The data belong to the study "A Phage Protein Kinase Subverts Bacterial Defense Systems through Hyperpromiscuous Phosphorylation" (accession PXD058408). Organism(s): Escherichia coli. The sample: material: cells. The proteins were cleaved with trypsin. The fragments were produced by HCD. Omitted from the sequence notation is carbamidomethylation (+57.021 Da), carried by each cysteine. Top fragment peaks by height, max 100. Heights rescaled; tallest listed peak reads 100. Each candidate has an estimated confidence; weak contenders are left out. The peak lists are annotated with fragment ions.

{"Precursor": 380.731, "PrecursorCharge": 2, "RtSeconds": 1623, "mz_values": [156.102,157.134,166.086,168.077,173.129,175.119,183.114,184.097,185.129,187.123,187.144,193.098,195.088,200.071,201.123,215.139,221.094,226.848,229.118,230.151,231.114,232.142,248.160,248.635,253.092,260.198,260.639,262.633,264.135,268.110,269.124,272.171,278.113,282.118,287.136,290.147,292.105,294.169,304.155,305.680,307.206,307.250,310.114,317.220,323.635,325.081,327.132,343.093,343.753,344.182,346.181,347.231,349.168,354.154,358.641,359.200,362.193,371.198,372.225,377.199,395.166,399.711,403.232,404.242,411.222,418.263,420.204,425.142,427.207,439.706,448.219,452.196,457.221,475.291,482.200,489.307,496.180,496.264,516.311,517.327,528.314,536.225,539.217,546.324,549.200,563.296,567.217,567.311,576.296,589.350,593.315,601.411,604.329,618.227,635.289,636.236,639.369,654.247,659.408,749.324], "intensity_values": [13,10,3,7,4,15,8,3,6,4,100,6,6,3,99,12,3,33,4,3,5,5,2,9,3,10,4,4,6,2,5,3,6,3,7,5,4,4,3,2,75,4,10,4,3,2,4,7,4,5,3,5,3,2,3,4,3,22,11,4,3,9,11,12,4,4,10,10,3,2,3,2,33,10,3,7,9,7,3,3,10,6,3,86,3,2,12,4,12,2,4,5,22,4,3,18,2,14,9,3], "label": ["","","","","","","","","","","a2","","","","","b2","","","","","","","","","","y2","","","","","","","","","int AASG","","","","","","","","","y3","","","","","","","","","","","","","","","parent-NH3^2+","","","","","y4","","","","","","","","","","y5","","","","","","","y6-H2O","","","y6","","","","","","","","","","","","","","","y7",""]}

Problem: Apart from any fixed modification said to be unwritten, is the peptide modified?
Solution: The answer is no.

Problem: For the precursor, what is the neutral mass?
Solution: The m/z less the proton mass (1.00728), all multiplied by 2, is 759.447 Da.

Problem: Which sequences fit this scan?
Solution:
1) TLAASGIK (confident)

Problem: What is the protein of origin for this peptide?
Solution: Enoyl-[acyl-carrier-protein] reductase [NADH] FabI (fabI, P0AEK5), residues 194 to 201.